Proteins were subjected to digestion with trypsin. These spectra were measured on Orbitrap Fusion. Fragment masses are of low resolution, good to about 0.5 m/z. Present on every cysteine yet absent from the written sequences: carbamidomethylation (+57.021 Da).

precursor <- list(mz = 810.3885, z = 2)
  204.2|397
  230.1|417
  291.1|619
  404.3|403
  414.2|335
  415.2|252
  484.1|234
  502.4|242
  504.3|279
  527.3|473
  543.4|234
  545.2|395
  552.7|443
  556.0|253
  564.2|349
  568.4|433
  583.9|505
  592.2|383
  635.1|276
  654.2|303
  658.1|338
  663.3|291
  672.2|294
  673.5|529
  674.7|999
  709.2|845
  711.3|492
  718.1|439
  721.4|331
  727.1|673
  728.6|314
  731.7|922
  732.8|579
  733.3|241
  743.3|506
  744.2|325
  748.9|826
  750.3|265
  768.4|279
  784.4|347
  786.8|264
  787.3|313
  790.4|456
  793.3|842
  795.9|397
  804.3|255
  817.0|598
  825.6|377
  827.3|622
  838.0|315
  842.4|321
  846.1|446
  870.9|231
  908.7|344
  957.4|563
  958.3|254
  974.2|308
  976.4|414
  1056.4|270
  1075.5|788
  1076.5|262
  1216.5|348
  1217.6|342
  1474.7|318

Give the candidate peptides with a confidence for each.
DRTPGTDVDVCLSGK
Estimated confidence: secure

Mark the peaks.
* 674.7 = y13 2+
* 291.1 = y3
* 957.4 = b9
* 743.3 = b7
* 527.3 = b5
* 404.3 = y4
* 204.2 = y2
* 564.2 = y5
* 1216.5 = b11
* 842.4 = b8
* 663.3 = y6
* 1056.4 = b10
* 958.3 = b9 iso1

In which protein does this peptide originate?
5'-nucleotidase (Tery_2384, Q112H0), residues 229 to 243.

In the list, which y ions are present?
y2, y3, y4, y5, y6 and y13.